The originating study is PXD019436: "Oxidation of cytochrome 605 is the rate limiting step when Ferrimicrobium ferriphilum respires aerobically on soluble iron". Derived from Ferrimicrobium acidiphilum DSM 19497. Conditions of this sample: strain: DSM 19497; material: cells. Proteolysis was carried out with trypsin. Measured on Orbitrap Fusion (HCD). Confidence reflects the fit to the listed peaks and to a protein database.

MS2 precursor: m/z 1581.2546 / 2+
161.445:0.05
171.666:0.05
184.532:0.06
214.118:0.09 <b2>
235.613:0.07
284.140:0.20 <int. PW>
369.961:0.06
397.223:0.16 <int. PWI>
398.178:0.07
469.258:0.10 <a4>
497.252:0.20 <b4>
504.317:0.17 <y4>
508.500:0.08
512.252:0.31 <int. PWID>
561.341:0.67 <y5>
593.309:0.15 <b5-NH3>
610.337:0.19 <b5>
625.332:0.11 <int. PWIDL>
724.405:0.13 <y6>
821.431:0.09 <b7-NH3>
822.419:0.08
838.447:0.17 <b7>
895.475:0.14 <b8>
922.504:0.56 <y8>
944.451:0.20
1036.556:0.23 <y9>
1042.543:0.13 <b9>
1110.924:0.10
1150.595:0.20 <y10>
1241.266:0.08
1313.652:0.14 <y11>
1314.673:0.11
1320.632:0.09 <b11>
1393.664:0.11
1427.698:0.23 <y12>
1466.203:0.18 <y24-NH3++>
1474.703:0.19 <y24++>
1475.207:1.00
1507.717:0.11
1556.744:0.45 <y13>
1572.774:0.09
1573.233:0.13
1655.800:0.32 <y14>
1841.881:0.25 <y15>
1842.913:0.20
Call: VNPWIDLGFDYWVENYNNPTYGPLFK
Confidence: 0.99
Also possible: none found
Modified residues: none; Chemical formula: C153H205N33O41; Theoretical neutral mass: 3160.4971 Da; Matched intensity: 69%; Protein match: Periplasmic oligopeptide-binding protein (oppA, A0A0D8FXN5); Residues: 342-367; Protein's organism: Ferrimicrobium acidiphilum